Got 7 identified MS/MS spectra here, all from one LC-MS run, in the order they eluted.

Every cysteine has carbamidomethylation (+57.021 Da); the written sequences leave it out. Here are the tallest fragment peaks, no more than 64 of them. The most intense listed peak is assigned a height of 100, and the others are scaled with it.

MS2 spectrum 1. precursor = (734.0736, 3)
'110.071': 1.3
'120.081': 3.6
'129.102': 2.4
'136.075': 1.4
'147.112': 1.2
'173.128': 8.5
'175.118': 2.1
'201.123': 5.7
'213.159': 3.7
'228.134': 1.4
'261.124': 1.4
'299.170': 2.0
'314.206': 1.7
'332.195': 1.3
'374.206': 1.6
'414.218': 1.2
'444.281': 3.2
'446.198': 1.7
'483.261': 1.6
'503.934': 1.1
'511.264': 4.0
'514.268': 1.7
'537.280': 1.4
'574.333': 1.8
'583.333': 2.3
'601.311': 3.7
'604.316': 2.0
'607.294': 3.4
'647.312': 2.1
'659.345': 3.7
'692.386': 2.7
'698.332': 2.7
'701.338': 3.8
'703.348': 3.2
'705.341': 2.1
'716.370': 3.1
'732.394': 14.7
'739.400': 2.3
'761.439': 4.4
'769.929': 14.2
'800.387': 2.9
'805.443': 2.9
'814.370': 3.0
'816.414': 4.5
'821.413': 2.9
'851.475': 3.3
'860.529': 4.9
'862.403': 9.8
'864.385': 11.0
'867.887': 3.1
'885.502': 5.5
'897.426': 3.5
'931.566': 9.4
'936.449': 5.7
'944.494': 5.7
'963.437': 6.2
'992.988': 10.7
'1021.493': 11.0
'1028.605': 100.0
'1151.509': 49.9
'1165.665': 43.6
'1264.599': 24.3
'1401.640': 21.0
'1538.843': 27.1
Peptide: TVLANYPYIHPAVITSIATR 99%
Precursor mass error: -2.8 ppm; Bond coverage: 10 of 19
Identified fragments:
'110.071': 1.3 <imm(H)>
'120.081': 3.6 <?>
'129.102': 2.4 <?>
'136.075': 1.4 <imm(Y)>
'147.112': 1.2 <?>
'173.128': 8.5 <a2>
'175.118': 2.1 <y1>
'201.123': 5.7 <b2>
'213.159': 3.7 <int. VL>
'228.134': 1.4 <?>
'261.124': 1.4 <int. YP>
'299.170': 2.0 <int. LAN>
'314.206': 1.7 <b3>
'332.195': 1.3 <?>
'374.206': 1.6 <int. PYI>
'414.218': 1.2 <?>
'444.281': 3.2 <?>
'446.198': 1.7 <?>
'483.261': 1.6 <?>
'503.934': 1.1 <?>
'511.264': 4.0 <int. PYIH>
'514.268': 1.7 <?>
'537.280': 1.4 <?>
'574.333': 1.8 <y11-18(2+)>
'583.333': 2.3 <y11(2+)>
'601.311': 3.7 <?>
'604.316': 2.0 <?>
'607.294': 3.4 <?>
'647.312': 2.1 <?>
'659.345': 3.7 <?>
'692.386': 2.7 <?>
'698.332': 2.7 <?>
'701.338': 3.8 <?>
'703.348': 3.2 <?>
'705.341': 2.1 <?>
'716.370': 3.1 <?>
'732.394': 14.7 <?>
'739.400': 2.3 <?>
'761.439': 4.4 <y7>
'769.929': 14.2 <y14(2+)>
'800.387': 2.9 <?>
'805.443': 2.9 <?>
'814.370': 3.0 <?>
'816.414': 4.5 <?>
'821.413': 2.9 <?>
'851.475': 3.3 <y15(2+)>
'860.529': 4.9 <y8>
'862.403': 9.8 <?>
'864.385': 11.0 <?>
'867.887': 3.1 <?>
'885.502': 5.5 <?>
'897.426': 3.5 <?>
'931.566': 9.4 <y9>
'936.449': 5.7 <?>
'944.494': 5.7 <?>
'963.437': 6.2 <?>
'992.988': 10.7 <?>
'1021.493': 11.0 <?>
'1028.605': 100.0 <y10>
'1151.509': 49.9 <?>
'1165.665': 43.6 <y11>
'1264.599': 24.3 <?>
'1401.640': 21.0 <?>
'1538.843': 27.1 <y14>

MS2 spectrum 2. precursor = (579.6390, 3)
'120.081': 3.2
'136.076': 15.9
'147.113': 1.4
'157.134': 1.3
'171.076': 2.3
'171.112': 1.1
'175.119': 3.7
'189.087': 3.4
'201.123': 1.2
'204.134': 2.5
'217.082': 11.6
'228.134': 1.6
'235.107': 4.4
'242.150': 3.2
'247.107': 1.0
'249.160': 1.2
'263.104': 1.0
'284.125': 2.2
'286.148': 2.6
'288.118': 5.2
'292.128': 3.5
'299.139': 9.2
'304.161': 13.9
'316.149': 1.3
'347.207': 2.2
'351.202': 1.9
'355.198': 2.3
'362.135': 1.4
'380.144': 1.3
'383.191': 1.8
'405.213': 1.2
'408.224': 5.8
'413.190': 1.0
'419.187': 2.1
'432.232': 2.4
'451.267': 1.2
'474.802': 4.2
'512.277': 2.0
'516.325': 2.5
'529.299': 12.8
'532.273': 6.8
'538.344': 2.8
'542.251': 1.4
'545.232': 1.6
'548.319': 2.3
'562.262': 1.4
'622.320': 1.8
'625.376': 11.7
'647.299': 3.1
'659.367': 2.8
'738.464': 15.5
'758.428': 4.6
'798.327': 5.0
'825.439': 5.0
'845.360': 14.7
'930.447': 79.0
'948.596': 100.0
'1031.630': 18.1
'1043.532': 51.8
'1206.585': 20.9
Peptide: YYDTVM(ox)PLLSHILR 90%
Precursor mass error: -0.9 ppm; Bond coverage: 6 of 13
Identified fragments:
'120.081': 3.2 <?>
'136.076': 15.9 <imm(Y)>
'147.113': 1.4 <?>
'157.134': 1.3 <?>
'171.076': 2.3 <?>
'171.112': 1.1 <?>
'175.119': 3.7 <y1>
'189.087': 3.4 <?>
'201.123': 1.2 <?>
'204.134': 2.5 <?>
'217.082': 11.6 <?>
'228.134': 1.6 <?>
'235.107': 4.4 <?>
'242.150': 3.2 <?>
'247.107': 1.0 <?>
'249.160': 1.2 <?>
'263.104': 1.0 <?>
'284.125': 2.2 <?>
'286.148': 2.6 <?>
'288.118': 5.2 <?>
'292.128': 3.5 <?>
'299.139': 9.2 <a2>
'304.161': 13.9 <?>
'316.149': 1.3 <int. DTV>
'347.207': 2.2 <?>
'351.202': 1.9 <?>
'355.198': 2.3 <?>
'362.135': 1.4 <int. YDT-18>
'380.144': 1.3 <int. YDT>
'383.191': 1.8 <?>
'405.213': 1.2 <?>
'408.224': 5.8 <?>
'413.190': 1.0 <?>
'419.187': 2.1 <?>
'432.232': 2.4 <?>
'451.267': 1.2 <int. LLSH>
'474.802': 4.2 <y8(2+)>
'512.277': 2.0 <?>
'516.325': 2.5 <?>
'529.299': 12.8 <?>
'532.273': 6.8 <?>
'538.344': 2.8 <y4>
'542.251': 1.4 <?>
'545.232': 1.6 <?>
'548.319': 2.3 <y9(2+)>
'562.262': 1.4 <?>
'622.320': 1.8 <?>
'625.376': 11.7 <y5>
'647.299': 3.1 <?>
'659.367': 2.8 <?>
'738.464': 15.5 <y6>
'758.428': 4.6 <?>
'798.327': 5.0 <?>
'825.439': 5.0 <?>
'845.360': 14.7 <?>
'930.447': 79.0 <?>
'948.596': 100.0 <y8>
'1031.630': 18.1 <y9-64>
'1043.532': 51.8 <?>
'1206.585': 20.9 <?>

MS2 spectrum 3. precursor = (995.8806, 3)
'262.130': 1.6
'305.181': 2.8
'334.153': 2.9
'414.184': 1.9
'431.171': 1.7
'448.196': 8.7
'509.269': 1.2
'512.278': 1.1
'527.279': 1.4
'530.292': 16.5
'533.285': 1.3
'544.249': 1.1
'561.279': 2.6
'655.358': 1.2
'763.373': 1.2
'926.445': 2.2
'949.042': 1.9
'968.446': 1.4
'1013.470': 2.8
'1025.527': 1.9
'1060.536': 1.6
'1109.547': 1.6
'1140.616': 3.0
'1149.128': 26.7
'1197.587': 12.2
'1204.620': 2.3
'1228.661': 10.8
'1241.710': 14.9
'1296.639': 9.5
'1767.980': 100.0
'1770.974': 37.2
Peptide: WFNLKPGSATLPFFGVRPVILDPQTGK 90%
Precursor mass error: -2.6 ppm; Bond coverage: 7 of 26
Identified fragments:
'262.130': 1.6 <?>
'305.181': 2.8 <y3>
'334.153': 2.9 <b2>
'414.184': 1.9 <?>
'431.171': 1.7 <b3-17>
'448.196': 8.7 <b3>
'509.269': 1.2 <?>
'512.278': 1.1 <y5-18>
'527.279': 1.4 <int. PGSATL>
'530.292': 16.5 <y5>
'533.285': 1.3 <a4>
'544.249': 1.1 <b4-17>
'561.279': 2.6 <b4>
'655.358': 1.2 <?>
'763.373': 1.2 <?>
'926.445': 2.2 <?>
'949.042': 1.9 <?>
'968.446': 1.4 <?>
'1013.470': 2.8 <?>
'1025.527': 1.9 <?>
'1060.536': 1.6 <?>
'1109.547': 1.6 <?>
'1140.616': 3.0 <y22-17(2+)>
'1149.128': 26.7 <y22(2+)>
'1197.587': 12.2 <?>
'1204.620': 2.3 <?>
'1228.661': 10.8 <b22(2+)>
'1241.710': 14.9 <?>
'1296.639': 9.5 <?>
'1767.980': 100.0 <?>
'1770.974': 37.2 <y16>

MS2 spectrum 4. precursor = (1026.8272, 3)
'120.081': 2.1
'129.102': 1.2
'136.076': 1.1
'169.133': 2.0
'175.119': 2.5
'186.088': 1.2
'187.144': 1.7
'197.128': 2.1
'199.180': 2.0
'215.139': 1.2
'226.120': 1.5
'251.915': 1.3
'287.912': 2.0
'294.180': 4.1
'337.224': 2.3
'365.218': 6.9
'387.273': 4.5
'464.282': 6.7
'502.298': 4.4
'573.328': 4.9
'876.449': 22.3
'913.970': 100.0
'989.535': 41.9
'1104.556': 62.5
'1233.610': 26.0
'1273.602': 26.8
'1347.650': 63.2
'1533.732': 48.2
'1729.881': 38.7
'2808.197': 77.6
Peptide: TLANMTCQFANPPVSVNEDLGSVMDVIR 90%
Precursor mass error: -0.7 ppm; Bond coverage: 12 of 27
Identified fragments:
'120.081': 2.1 <imm(F)>
'129.102': 1.2 <?>
'136.076': 1.1 <?>
'169.133': 2.0 <?>
'175.119': 2.5 <y1>
'186.088': 1.2 <int. AN>
'187.144': 1.7 <a2>
'197.128': 2.1 <b2-18>
'199.180': 2.0 <?>
'215.139': 1.2 <b2>
'226.120': 1.5 <?>
'251.915': 1.3 <?>
'287.912': 2.0 <?>
'294.180': 4.1 <int. PPV>
'337.224': 2.3 <?>
'365.218': 6.9 <?>
'387.273': 4.5 <y3>
'464.282': 6.7 <?>
'502.298': 4.4 <y4>
'573.328': 4.9 <?>
'876.449': 22.3 <y8>
'913.970': 100.0 <y17(2+)>
'989.535': 41.9 <y9>
'1104.556': 62.5 <y10>
'1233.610': 26.0 <y11>
'1273.602': 26.8 <?>
'1347.650': 63.2 <y12>
'1533.732': 48.2 <y14>
'1729.881': 38.7 <y16>
'2808.197': 77.6 <?>

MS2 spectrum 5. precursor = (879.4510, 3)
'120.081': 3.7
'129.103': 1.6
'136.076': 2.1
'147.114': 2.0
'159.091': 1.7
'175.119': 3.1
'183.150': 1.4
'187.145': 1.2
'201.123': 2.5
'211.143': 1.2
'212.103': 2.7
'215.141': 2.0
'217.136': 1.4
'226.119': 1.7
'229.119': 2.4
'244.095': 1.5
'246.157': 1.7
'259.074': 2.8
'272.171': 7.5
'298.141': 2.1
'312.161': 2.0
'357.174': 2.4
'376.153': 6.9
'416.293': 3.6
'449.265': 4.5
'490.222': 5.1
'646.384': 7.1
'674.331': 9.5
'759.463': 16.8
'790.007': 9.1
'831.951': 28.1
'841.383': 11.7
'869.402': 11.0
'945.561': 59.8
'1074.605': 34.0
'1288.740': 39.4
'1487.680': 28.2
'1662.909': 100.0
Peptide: VEM(ox)LANWNPNYTLESVLTELRK 90%
Precursor mass error: -0.2 ppm; Bond coverage: 10 of 21
Identified fragments:
'120.081': 3.7 <?>
'129.103': 1.6 <y1-18>
'136.076': 2.1 <imm(Y)>
'147.114': 2.0 <y1>
'159.091': 1.7 <imm(W)>
'175.119': 3.1 <?>
'183.150': 1.4 <?>
'187.145': 1.2 <?>
'201.123': 2.5 <a2>
'211.143': 1.2 <?>
'212.103': 2.7 <int. NP>
'215.141': 2.0 <?>
'217.136': 1.4 <?>
'226.119': 1.7 <?>
'229.119': 2.4 <b2>
'244.095': 1.5 <?>
'246.157': 1.7 <?>
'259.074': 2.8 <?>
'272.171': 7.5 <?>
'298.141': 2.1 <?>
'312.161': 2.0 <?>
'357.174': 2.4 <?>
'376.153': 6.9 <b3>
'416.293': 3.6 <y3>
'449.265': 4.5 <?>
'490.222': 5.1 <?>
'646.384': 7.1 <y5>
'674.331': 9.5 <?>
'759.463': 16.8 <y6>
'790.007': 9.1 <?>
'831.951': 28.1 <y14(2+)>
'841.383': 11.7 <?>
'869.402': 11.0 <?>
'945.561': 59.8 <y8>
'1074.605': 34.0 <y9>
'1288.740': 39.4 <y11>
'1487.680': 28.2 <?>
'1662.909': 100.0 <y14>

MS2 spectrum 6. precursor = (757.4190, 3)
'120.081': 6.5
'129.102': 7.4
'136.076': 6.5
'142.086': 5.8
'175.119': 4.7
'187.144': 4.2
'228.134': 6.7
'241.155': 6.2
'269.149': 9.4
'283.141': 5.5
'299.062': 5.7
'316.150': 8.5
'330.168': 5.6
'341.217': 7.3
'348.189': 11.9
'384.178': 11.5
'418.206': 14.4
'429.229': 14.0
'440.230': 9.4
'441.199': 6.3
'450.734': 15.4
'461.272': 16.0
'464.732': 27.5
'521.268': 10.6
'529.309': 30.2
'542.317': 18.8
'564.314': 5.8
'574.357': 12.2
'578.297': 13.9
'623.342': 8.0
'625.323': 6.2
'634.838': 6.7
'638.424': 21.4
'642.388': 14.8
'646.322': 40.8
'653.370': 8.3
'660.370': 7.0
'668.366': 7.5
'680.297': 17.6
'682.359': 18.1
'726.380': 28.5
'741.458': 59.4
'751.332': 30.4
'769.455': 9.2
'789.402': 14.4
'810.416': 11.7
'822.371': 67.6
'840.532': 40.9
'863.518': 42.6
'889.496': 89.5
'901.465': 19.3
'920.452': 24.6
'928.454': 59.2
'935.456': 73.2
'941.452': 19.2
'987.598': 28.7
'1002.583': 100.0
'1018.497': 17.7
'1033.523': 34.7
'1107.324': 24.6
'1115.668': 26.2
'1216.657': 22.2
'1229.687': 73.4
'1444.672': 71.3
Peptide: VM(ox)GKDVPNAINILSDILLNSK 90%
Precursor mass error: +0.0 ppm; Bond coverage: 9 of 20
Identified fragments:
'120.081': 6.5 <?>
'129.102': 7.4 <y1-18>
'136.076': 6.5 <?>
'142.086': 5.8 <?>
'175.119': 4.7 <?>
'187.144': 4.2 <?>
'228.134': 6.7 <?>
'241.155': 6.2 <?>
'269.149': 9.4 <?>
'283.141': 5.5 <int. PNA>
'299.062': 5.7 <?>
'316.150': 8.5 <int. LSD>
'330.168': 5.6 <?>
'341.217': 7.3 <int. INI>
'348.189': 11.9 <y3>
'384.178': 11.5 <?>
'418.206': 14.4 <?>
'429.229': 14.0 <?>
'440.230': 9.4 <?>
'441.199': 6.3 <?>
'450.734': 15.4 <?>
'461.272': 16.0 <y4>
'464.732': 27.5 <b9(2+)>
'521.268': 10.6 <b10(2+)>
'529.309': 30.2 <?>
'542.317': 18.8 <?>
'564.314': 5.8 <?>
'574.357': 12.2 <y5>
'578.297': 13.9 <b11(2+)>
'623.342': 8.0 <?>
'625.323': 6.2 <?>
'634.838': 6.7 <b12(2+)>
'638.424': 21.4 <?>
'642.388': 14.8 <?>
'646.322': 40.8 <b6>
'653.370': 8.3 <?>
'660.370': 7.0 <?>
'668.366': 7.5 <?>
'680.297': 17.6 <?>
'682.359': 18.1 <?>
'726.380': 28.5 <b14-17(2+)>
'741.458': 59.4 <?>
'751.332': 30.4 <?>
'769.455': 9.2 <?>
'789.402': 14.4 <?>
'810.416': 11.7 <?>
'822.371': 67.6 <?>
'840.532': 40.9 <?>
'863.518': 42.6 <?>
'889.496': 89.5 <y8>
'901.465': 19.3 <?>
'920.452': 24.6 <?>
'928.454': 59.2 <b9>
'935.456': 73.2 <?>
'941.452': 19.2 <?>
'987.598': 28.7 <?>
'1002.583': 100.0 <y9>
'1018.497': 17.7 <?>
'1033.523': 34.7 <?>
'1107.324': 24.6 <?>
'1115.668': 26.2 <y10>
'1216.657': 22.2 <?>
'1229.687': 73.4 <?>
'1444.672': 71.3 <?>

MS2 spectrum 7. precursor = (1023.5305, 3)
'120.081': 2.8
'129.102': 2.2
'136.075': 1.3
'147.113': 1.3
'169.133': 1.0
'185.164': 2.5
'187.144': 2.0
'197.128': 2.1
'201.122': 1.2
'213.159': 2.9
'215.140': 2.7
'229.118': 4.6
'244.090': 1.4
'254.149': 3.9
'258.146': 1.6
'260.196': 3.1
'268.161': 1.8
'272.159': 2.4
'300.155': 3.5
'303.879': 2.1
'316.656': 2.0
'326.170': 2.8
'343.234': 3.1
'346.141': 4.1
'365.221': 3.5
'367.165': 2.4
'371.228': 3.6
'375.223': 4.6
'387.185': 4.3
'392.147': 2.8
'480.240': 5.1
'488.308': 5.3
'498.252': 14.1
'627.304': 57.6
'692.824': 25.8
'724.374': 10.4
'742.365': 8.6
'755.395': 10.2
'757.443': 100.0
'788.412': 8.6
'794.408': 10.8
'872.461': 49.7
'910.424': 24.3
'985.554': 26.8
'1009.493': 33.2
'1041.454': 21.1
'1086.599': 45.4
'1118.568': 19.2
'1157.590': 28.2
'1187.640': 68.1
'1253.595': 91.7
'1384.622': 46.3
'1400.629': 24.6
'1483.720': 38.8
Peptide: LVSSEKEFFADMVVEAVTTLDPATLDLK 90%
Precursor mass error: +0.7 ppm; Bond coverage: 13 of 27
Identified fragments:
'120.081': 2.8 <imm(F)>
'129.102': 2.2 <y1-18>
'136.075': 1.3 <?>
'147.113': 1.3 <y1>
'169.133': 1.0 <?>
'185.164': 2.5 <a2>
'187.144': 2.0 <int. TL-28>
'197.128': 2.1 <int. TL-18>
'201.122': 1.2 <int. VT>
'213.159': 2.9 <b2>
'215.140': 2.7 <int. TL>
'229.118': 4.6 <int. VE>
'244.090': 1.4 <?>
'254.149': 3.9 <int. AVT-18>
'258.146': 1.6 <int. EK>
'260.196': 3.1 <y2>
'268.161': 1.8 <?>
'272.159': 2.4 <int. AVT>
'300.155': 3.5 <int. VEA>
'303.879': 2.1 <?>
'316.656': 2.0 <?>
'326.170': 2.8 <int. LDP>
'343.234': 3.1 <?>
'346.141': 4.1 <int. DMV>
'365.221': 3.5 <?>
'367.165': 2.4 <?>
'371.228': 3.6 <?>
'375.223': 4.6 <y3>
'387.185': 4.3 <int. EKE>
'392.147': 2.8 <?>
'480.240': 5.1 <?>
'488.308': 5.3 <y4>
'498.252': 14.1 <b5-18>
'627.304': 57.6 <b11(2+)>
'692.824': 25.8 <b12(2+)>
'724.374': 10.4 <?>
'742.365': 8.6 <b13(2+)>
'755.395': 10.2 <b7-18>
'757.443': 100.0 <y7>
'788.412': 8.6 <?>
'794.408': 10.8 <?>
'872.461': 49.7 <y8>
'910.424': 24.3 <?>
'985.554': 26.8 <y9>
'1009.493': 33.2 <?>
'1041.454': 21.1 <?>
'1086.599': 45.4 <y10>
'1118.568': 19.2 <?>
'1157.590': 28.2 <?>
'1187.640': 68.1 <y11>
'1253.595': 91.7 <b11>
'1384.622': 46.3 <b12>
'1400.629': 24.6 <?>
'1483.720': 38.8 <b13>

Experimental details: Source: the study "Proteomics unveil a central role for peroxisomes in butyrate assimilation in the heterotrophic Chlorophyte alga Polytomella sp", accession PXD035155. Origin (species): Polytomella sp. SAG 198.80. Conditions of this sample: strain: SAG 198.80; material: cells; medium: HBP medium with butyrate (1 gC/L); time: exponential growth phase. Protein cleavage by trypsin. The measurements were made on Q Exactive HF.